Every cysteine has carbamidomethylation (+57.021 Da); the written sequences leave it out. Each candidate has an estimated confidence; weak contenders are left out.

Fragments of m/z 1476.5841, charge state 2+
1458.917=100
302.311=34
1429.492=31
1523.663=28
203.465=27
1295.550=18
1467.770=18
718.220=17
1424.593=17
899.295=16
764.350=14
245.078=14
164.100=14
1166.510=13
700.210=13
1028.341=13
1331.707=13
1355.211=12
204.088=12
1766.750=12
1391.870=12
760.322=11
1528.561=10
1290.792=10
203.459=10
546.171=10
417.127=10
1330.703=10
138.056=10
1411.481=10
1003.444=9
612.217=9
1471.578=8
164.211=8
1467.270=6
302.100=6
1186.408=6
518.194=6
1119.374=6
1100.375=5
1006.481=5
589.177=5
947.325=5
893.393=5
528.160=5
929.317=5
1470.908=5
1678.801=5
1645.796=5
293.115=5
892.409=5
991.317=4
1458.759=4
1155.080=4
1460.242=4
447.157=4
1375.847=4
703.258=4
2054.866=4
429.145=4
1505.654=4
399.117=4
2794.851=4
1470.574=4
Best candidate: EDMAALEKDYEEVGADSAEGDDEGDEY
How sure: 99%
Modified residues: none | Error: +8.1 ppm | Share of listed intensity explained: 36% | Backbone bonds with an ion: 13 of 26 | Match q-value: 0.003 | Stretches of unproven order: E1-D2, M3-A4, L6-E7, K8-D9, G14-D16, S17-A18, G20-D22, E23-Y27
Assignments: 1429.492 y14 | 1523.663 b13 | 1295.550 b11 | 1424.593 b12 | 899.295 y8 | 245.078 b2 | 1166.510 b10 | 1028.341 y9 | 1766.750 b16 | 760.322 b7 | 1528.561 y15 | 417.127 internal EGDD | 1411.481 y14-H2O | 1003.444 b9 | 612.217 y5 | 302.100 internal EGD | 1186.408 y11 | 518.194 b5 | 293.115 y2-H2O | 447.157 b4 | 429.145 b4-H2O | 1505.654 b13-H2O

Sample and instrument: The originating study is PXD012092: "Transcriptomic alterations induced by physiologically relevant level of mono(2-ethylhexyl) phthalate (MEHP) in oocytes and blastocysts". Taxon: Bos taurus. Experimental condition: material: in vitro matured oocytes (pool of 200). The proteins had been digested by trypsin. MS/MS acquired on Q Exactive.